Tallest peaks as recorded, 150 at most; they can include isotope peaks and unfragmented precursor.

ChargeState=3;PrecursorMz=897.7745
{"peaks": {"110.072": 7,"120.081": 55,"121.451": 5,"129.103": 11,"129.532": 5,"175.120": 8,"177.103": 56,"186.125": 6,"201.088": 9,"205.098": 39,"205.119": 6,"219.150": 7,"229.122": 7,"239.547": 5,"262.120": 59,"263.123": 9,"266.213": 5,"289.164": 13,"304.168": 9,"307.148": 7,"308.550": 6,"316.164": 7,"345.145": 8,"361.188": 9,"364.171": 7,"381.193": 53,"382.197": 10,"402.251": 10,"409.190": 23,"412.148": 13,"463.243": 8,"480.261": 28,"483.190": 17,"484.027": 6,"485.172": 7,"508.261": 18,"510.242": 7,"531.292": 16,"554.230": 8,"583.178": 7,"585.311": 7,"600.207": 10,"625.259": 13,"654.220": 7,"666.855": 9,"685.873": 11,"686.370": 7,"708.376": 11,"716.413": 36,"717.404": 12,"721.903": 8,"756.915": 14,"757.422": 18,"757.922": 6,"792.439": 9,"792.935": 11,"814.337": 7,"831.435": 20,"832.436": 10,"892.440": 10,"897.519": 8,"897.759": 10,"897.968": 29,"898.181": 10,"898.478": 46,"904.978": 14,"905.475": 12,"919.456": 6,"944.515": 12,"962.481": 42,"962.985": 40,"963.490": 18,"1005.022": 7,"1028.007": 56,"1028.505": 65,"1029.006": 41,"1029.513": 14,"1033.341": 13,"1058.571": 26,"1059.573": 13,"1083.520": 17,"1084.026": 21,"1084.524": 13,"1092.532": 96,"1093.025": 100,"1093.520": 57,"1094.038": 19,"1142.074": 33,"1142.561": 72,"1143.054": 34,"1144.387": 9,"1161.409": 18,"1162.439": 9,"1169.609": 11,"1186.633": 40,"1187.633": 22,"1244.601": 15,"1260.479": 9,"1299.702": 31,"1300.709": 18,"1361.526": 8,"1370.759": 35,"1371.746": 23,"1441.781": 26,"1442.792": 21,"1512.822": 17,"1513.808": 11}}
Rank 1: GFGFVEMDD(-18.01)AGAAAAIQNLDGKELGGR (fair); else GFGFVEMD(-18.01)DAGAAAAIQNLDGKELGGR (speculative)
From protein: RNA-binding protein (C3Y92_15630, A0A4V0YR51) | Protein positions: 45-71
Fragment annotation, taking the likeliest candidate:
ion	m/z
F immonium	120.081
y1	175.120
a2	177.103
internal-GK	186.125
b2	205.098
internal-VE	229.122
b3	262.120
b3 iso1	263.123
y3	289.164
internal-GFV	304.168
a4	381.193
a4 iso1	382.197
y4	402.251
b4	409.190
a5	480.261
b5	508.261
y5	531.292
y11-NH3++	585.311
y13++	685.873
y13++ iso1	686.370
y7	716.413
y15++	756.915
y15++ iso1	757.422
y15++ iso2	757.922
y16++	792.439
y16++ iso1	792.935
y8	831.435
y8 iso1	832.436
y19++	904.978
y19++ iso1	905.475
y9	944.515
y20++	962.481
y20++ iso1	962.985
y20++ iso2	963.490
y21++	1028.007
y21++ iso1	1028.505
y21++ iso2	1029.006
y21++ iso3	1029.513
y10	1058.571
y10 iso1	1059.573
y22-H2O++	1083.520
y22-H2O++ iso1	1084.026
y22-H2O++ iso2	1084.524
y22++	1092.532
y22++ iso1	1093.025
y22++ iso2	1093.520
y23++	1142.074
y11-NH3	1169.609
y11	1186.633
y11 iso1	1187.633
y12	1299.702
y12 iso1	1300.709
y13	1370.759
y14	1441.781
y14 iso1	1442.792
y15	1512.822

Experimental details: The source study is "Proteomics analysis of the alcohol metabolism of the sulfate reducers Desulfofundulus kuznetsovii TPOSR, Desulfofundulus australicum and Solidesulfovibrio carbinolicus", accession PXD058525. Sample conditions: material: cells; genotype: wild type; treatment: electron donor: ethanol; dose: 20 mM; medium: sulfate basal medium with cobalt and vitamin B12; time: mid-exponential phase. Proteins were cut into peptides with trypsin. Instrument: Orbitrap Exploris 480, HCD.